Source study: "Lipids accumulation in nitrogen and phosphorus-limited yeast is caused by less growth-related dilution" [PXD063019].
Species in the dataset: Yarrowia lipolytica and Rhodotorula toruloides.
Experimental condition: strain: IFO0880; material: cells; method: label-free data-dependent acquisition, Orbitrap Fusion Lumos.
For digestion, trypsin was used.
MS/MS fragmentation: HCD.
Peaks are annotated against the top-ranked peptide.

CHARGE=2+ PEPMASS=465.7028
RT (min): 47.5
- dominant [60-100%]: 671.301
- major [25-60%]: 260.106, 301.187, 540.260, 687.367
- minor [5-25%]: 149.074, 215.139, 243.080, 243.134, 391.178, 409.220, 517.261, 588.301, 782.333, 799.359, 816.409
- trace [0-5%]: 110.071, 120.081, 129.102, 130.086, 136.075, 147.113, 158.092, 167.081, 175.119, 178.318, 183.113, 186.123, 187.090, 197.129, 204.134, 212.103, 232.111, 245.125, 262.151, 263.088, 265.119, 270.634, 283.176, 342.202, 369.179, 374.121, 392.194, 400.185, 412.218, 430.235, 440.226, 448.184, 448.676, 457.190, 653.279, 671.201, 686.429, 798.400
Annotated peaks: y1+ +R (175.12); y2+ +S (262.15); y3+ +F (409.22); y4+ +M (540.26); y4++ (270.63); y5+ +M (671.30); y6+ +Q (799.36); y6++ (400.19); b2+ +MQ (260.11); y1-NH3+ (158.09); y2-NH3+ (245.13); y3-NH3+ (392.19); y6-NH3+ (782.33); y6-H2O++ (391.18); b2-NH3+ (243.08); b3-NH3+ (374.12); a2+ (232.11); precursor-NH3++ (457.19); int. MM (263.09); Imm-F (120.08)
Best candidate: MQMMFSR
Confidence: 99%
Other possibilities: none
Theoretical neutral mass: 929.3922 Da
Mass error: -1.2 ppm
Matched intensity: 57%
Bond coverage: 6 of 6
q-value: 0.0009
Neutral mass: 929.391 Da
Order taken from the database: none